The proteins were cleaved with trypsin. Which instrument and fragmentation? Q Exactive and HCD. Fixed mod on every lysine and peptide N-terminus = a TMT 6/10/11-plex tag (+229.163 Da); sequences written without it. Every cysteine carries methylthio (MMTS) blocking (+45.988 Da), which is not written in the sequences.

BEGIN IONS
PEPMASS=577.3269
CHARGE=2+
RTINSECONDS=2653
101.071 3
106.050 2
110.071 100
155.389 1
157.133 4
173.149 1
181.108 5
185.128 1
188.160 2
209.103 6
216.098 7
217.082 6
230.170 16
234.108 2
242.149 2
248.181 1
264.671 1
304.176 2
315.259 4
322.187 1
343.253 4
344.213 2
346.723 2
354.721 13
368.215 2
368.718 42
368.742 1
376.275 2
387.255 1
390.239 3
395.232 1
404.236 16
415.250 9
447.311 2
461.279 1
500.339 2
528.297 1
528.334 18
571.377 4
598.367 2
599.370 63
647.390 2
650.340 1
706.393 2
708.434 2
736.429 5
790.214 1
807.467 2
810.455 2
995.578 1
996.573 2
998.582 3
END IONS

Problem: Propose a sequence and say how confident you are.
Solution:
  NALAHALQS (strong)

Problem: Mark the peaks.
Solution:
imm H	110.071
b4	599.370
b5++	368.718
b3	528.334
tag ion	230.170
b6++	404.236
b2	415.250
y2-H2O	216.098
internal-AH	209.103
y2-NH3	217.082
b5	736.429
internal-AH-CO	181.108
a4	571.377
internal-AL-CO	157.133
imm Q	101.071
internal-LQ	242.149
a5	708.434
y1	106.050
b1	344.213
y2	234.108
b6	807.467
a3	500.339
internal-AL	185.128
a2	387.255
b6-H2O++	395.232
internal-LAH	322.187

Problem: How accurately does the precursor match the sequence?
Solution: Computed m/z 577.3300, giving -5.3 ppm error.

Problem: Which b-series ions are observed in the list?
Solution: b1, b2, b3, b4, b5 and b6.

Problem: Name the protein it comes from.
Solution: Myosin-2 (MYH3, G1SJQ4), residues 1333 to 1341 (not unique: other genes encoding it, 4).

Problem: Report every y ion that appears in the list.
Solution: y1 and y2.